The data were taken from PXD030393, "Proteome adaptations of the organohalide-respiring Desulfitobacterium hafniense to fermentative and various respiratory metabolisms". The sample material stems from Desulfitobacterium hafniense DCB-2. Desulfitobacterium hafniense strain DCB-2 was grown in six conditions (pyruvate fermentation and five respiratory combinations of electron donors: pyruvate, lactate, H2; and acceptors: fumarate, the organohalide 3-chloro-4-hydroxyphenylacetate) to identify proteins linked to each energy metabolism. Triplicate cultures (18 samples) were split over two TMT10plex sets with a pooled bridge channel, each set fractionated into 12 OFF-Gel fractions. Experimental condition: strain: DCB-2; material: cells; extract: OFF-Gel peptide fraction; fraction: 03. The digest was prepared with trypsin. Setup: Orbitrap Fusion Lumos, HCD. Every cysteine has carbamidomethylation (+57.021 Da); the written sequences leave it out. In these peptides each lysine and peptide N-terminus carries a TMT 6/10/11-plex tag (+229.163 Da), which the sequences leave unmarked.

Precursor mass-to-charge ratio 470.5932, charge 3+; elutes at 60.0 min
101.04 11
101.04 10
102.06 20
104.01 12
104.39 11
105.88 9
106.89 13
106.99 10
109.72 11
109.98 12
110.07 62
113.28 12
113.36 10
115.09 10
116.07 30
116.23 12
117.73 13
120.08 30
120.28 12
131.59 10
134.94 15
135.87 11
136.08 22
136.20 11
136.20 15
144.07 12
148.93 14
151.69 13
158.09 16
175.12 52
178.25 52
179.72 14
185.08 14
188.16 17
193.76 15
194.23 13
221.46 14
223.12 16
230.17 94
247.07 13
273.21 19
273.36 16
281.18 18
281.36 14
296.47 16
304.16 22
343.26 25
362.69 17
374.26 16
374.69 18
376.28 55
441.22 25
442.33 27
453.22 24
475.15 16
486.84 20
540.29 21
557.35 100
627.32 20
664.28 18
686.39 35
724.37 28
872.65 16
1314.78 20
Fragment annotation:
* 102.06 = imm. E
* 110.07 = imm. H
* 158.09 = y1-NH3
* 175.12 = y1
* 230.17 = intact tag
* 304.16 = y2
* 343.26 = b1
* 362.69 = y6(2+)
* 441.22 = y3
* 442.33 = b2
* 540.29 = y4
* 557.35 = b3
* 627.32 = y5
* 686.39 = b4
* 724.37 = y6
Best hit: IVDEPSVHER (0.99)
Modifications: only the fixed ones | Cleavages seen: 9 of 9 | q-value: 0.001 | From protein: Phosphoenolpyruvate carboxykinase (ATP) (pckA, B8FZX0) | Specificity: one end was not made by the enzyme | Order not shown by the fragments: none